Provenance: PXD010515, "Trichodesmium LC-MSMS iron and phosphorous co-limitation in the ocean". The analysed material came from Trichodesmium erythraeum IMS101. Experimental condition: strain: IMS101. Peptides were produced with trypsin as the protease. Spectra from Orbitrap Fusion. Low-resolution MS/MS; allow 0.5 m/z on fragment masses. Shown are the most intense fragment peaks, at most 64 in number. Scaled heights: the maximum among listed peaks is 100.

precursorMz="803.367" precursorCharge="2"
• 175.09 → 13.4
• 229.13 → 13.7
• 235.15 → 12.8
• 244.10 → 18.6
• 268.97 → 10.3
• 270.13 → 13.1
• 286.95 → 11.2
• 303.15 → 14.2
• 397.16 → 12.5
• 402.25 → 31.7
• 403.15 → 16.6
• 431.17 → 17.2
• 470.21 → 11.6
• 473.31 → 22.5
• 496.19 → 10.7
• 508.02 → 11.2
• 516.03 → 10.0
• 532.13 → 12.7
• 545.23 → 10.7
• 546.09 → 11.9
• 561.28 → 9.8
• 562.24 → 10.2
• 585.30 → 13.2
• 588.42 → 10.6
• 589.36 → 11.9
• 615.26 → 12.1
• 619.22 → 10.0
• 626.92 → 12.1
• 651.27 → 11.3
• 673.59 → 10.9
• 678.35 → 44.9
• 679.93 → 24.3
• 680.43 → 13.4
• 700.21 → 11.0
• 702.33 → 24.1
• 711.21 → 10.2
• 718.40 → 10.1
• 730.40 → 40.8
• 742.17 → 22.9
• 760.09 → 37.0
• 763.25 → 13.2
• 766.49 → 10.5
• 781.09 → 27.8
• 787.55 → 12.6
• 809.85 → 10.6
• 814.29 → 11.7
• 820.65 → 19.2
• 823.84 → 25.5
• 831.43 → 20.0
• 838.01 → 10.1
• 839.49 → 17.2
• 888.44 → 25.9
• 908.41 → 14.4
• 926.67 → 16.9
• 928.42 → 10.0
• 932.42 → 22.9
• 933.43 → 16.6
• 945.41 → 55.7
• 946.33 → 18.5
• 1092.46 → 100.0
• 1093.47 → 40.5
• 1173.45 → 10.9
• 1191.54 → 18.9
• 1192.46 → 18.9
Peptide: GNDQVFGGENADNLR, 0.99
Mods: none
Elemental formula: C65H100N22O26
Calculated mass: 1604.7179 Da
Share of listed intensity explained: 39%
Backbone bonds with an ion: 10 of 14
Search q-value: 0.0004
Taxon: Trichodesmium erythraeum
Measured neutral mass: 1604.719 Da
Order taken from the database: G1-D3, A11-D12, N13-L14
Identified fragments: 175.09 (y1); 268.97 (b3-H2O); 270.13 (y2-H2O or b3-NH3); 286.95 (b3); 397.16 (b4-H2O); 402.25 (y3); 473.31 (y9²⁺); 496.19 (b5-H2O); 588.42 (y5); 700.21 (b7-H2O); 702.33 (y6); 831.43 (y7); 888.44 (y8); 928.42 (y9-NH3); 945.41 (y9); 946.33 (y9 iso1); 1092.46 (y10); 1093.47 (y10 iso1); 1191.54 (y11)